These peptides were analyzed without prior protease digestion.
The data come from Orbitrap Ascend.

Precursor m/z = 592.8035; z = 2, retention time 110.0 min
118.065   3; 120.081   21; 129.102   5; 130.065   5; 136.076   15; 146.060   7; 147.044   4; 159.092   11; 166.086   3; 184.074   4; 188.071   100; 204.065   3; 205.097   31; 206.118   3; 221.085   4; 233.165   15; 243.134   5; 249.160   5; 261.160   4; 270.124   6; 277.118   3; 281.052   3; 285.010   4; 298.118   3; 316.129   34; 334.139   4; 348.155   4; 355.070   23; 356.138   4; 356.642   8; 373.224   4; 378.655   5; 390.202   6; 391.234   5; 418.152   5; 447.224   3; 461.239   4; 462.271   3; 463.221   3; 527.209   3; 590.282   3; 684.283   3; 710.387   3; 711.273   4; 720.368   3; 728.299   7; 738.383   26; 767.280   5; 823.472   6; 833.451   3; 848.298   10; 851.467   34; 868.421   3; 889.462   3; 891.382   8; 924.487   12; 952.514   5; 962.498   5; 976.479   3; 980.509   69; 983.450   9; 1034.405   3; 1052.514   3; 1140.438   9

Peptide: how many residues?
Peptide length = 9 residues.

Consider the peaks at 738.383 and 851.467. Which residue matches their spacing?
The difference is 113.084, which corresponds to leucine or isoleucine (L/I), residue mass 113.084.

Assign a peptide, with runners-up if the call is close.
KYVAEFLEW (99%)

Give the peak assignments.
205.097  y1
334.139  y2
447.224  y3
391.234  b3
462.271  b4
738.383  b6
851.467  b7
980.509  b8
316.129  y2-H2O
373.224  b3-H2O
720.368  b6-H2O
833.451  b7-H2O
962.498  b8-H2O
710.387  a6
823.472  a7
952.514  a8
233.165  internal FL-CO
243.134  internal LE
261.160  internal FL
277.118  internal EF
348.155  internal AEF
390.202  internal EFL
461.239  internal AEFL
463.221  internal YVAE
120.081  imm. F
136.076  imm. Y
159.092  imm. W

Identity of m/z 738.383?
m/z: 738.383 | Ion: b6 | Description: the first 6 residues (KYVAEF), charge 1+

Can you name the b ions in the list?
b3, b4, b6, b7 and b8.